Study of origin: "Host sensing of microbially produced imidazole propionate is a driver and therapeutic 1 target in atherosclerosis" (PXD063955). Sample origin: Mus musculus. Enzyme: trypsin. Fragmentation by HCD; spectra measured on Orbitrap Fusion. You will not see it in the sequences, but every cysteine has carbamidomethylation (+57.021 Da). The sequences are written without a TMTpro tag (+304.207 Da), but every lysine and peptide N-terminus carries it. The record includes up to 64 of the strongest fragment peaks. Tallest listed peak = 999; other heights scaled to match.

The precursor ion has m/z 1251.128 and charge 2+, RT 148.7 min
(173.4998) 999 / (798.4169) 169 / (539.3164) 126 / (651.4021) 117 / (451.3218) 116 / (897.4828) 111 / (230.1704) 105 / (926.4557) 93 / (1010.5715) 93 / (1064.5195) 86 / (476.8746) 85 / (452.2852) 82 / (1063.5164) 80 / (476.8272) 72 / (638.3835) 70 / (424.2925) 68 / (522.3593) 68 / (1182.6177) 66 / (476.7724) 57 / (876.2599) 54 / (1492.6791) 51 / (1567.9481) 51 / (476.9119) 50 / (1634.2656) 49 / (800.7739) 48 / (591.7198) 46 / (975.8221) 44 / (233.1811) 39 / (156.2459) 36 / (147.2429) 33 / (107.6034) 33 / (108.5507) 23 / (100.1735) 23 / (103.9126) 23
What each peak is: a1 (424.2925), y1 (451.3218), b1 (452.2852), y2 (522.3593), b2 (539.3164), b3 (638.3835), y3 (651.4021), b4 (798.4169), b5 (897.4828), y5 (926.4557), b6 (1010.5715), y6 (1063.5164), y6 iso1 (1064.5195), b8 (1182.6177)
Peptide: FSVCVLGDQQHCDEAK (prob. 99%)
PTMs: only the fixed ones; Calculated monoisotopic mass: 2500.2336 Da; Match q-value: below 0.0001; Organism: Mus musculus; Measured neutral mass: 2500.241 Da; Order not shown by the fragments: G7-D8, C12-D13